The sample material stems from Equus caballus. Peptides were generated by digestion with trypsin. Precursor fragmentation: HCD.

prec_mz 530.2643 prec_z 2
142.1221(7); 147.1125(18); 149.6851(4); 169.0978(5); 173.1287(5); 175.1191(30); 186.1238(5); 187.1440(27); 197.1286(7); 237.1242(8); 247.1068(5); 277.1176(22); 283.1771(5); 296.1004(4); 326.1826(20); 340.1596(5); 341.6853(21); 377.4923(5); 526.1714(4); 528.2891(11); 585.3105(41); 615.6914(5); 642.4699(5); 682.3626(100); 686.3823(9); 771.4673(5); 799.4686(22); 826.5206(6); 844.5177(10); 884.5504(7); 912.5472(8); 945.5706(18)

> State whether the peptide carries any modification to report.
Yes. Modification(s): acetylation on the N-terminus.

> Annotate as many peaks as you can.
y_1 = 175.1191 | y_6 = 528.2891 | y_7 = 585.3105 | y_8 = 682.3626 | y_8^2 = 341.6853 | b_2 = 277.1176 | y_3-NH3 = 326.1826 | internal-AP = 169.0978 | internal-PGGGA = 340.1596

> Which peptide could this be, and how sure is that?
  (+42.01)-AYTPGGGAPAR - 99%

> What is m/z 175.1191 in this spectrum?
The signal at m/z 175.1191 corresponds to y_1, namely the last residue (R), charge 1+.

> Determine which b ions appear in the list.
b2.

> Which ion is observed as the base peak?
m/z 682.3626 = y_8; the last 8 residues (PGGGAPAR), charge 1+.